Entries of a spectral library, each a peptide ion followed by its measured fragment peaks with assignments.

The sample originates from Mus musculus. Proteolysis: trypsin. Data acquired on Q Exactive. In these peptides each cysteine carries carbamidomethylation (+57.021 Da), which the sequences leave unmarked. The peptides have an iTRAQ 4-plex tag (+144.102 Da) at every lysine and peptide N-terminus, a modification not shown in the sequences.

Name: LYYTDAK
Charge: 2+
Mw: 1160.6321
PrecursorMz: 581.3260
m/z,Intensity,ion
110.0710,3,
136.0760,13,immonium Y
145.1080,49,cleaved tag
158.0920,3,
175.1190,13,
216.1820,4,
228.1820,4,
230.1980,14,a1
244.1780,6,
249.1600,3,
258.1930,22,b1
291.2150,33,y1
299.1390,5,YY-28 internal
322.1870,7,
323.1900,9,
327.1330,3,YY internal
338.1820,3,
362.2520,100,y2
377.1410,3,
421.2560,9,b2
458.2730,4,
460.2870,6,
477.2790,17,y3
556.3260,7,a3
573.3010,5,
578.3270,24,y4
584.3200,5,b3
589.3300,12,
667.3580,3,b4-18
676.3280,5,
702.3420,7,
704.3580,11,
741.3910,22,y5
800.3950,10,b5
819.3850,8,
886.4470,3,y6-18
904.4530,25,y6
918.4530,19,
999.5240,3,
1017.5310,47,
How sure: confident